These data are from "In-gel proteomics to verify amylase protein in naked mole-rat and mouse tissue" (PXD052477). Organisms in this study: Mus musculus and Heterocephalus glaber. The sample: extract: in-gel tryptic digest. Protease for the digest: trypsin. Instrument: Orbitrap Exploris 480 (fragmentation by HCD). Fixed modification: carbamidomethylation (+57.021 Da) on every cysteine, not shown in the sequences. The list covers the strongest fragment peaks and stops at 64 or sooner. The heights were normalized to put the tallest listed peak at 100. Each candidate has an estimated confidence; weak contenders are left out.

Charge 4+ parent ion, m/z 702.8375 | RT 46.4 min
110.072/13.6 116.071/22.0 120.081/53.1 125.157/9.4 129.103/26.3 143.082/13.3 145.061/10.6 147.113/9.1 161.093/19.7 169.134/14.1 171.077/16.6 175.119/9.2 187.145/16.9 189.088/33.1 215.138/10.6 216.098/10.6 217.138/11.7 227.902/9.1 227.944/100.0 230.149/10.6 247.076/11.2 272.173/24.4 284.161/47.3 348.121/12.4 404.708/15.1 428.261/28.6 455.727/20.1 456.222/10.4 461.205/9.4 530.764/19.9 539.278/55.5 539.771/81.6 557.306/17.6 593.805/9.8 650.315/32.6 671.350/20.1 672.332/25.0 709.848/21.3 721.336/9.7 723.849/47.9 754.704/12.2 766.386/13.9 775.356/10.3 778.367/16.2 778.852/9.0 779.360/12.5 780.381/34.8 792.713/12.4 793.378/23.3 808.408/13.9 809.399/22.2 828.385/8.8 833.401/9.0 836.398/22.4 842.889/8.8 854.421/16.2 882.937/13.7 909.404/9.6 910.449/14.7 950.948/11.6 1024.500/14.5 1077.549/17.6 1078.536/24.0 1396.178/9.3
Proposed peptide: STLMDTLFNTKFESDPATHN(+0.98)EPGVR
P(correct): 65%
Not ruled out: STLMDTLFN(+0.98)TKFESDPATHNEPGVR (10%); STLMDTLFNTKFESDPATHNEPGVR with an M+1 precursor (5%)
Fragment ions, taking the likeliest candidate: immonium H = 110.072, immonium F = 120.081, a2 = 161.093, b2-18 = 171.077, y1 = 175.119, b2 = 189.088, b3-18 = 284.161, internal-MDT = 348.121, y4 = 428.261, y8^2+ = 455.727, internal-TLMD = 461.205, y10-18^2+ = 530.764, y10^2+ = 539.771, y5 = 557.306, y6 = 672.332, y14^2+ = 778.852, y14^2+ M+1 = 779.360, y21^3+ = 792.713, y7 = 809.399, y22^3+ = 836.398, y15^2+ = 842.889, y8 = 910.449, y10 = 1078.536